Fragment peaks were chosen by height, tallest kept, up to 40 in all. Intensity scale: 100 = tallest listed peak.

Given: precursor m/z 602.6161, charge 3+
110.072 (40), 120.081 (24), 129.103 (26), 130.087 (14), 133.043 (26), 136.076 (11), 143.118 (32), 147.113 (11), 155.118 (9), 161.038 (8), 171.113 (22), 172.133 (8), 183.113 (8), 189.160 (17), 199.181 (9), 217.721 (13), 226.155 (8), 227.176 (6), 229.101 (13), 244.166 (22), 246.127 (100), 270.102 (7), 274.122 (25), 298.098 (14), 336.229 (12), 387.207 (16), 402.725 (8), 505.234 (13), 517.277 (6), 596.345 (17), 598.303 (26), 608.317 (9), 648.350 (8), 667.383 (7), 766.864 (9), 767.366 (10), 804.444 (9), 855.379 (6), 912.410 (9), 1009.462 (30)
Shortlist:
- C[+57.0215]LLLC[+57.0215]HPGPC[+57.0215]PPC[+57.0215]PK, 0.99
Modified residues: carbamidomethylation on C1, carbamidomethylation on C5, carbamidomethylation on C10 and carbamidomethylation on C13 | Theoretical neutral mass: 1804.8245 Da | Mass error: +1.1 ppm | Explained intensity: 64% | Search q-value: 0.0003 | Protein match: NF-X1-type zinc finger protein NFXL1 (NFXL1, Q6ZNB6) | Location: 269-283 | Species: Homo sapiens
Peak labels:
a2 246.127
H immonium 110.072
y9 1009.462
y1-18 129.103
y5 598.303
a1 133.043
b2 274.122
y2 244.166
b3 387.207
internal C[+57.0215]H 298.098
y1-17 130.087
y9^2+ 505.234
y1 147.113
y13^2+ iso1 767.366
y13^2+ 766.864
internal LL-28 199.181
y8 912.410
y2-18 226.155
internal C[+57.0215]H-28 270.102
internal LL 227.176
y7 855.379

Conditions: Sample source (organism): Homo sapiens. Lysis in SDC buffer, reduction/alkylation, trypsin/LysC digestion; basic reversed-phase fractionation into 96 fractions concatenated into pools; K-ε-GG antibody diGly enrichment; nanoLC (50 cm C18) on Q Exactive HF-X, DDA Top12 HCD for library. Sample conditions: strain: U2OS; material: cells; treatment: MG132 (proteasome inhibitor); dose: 10 µM; time: 4 h; medium: DMEM with 10% fetal bovine serum; extract: diGly (K-ε-GG) antibody enrichment; fraction: pool P2. Proteins were digested with trypsin. Ions fragmented via HCD.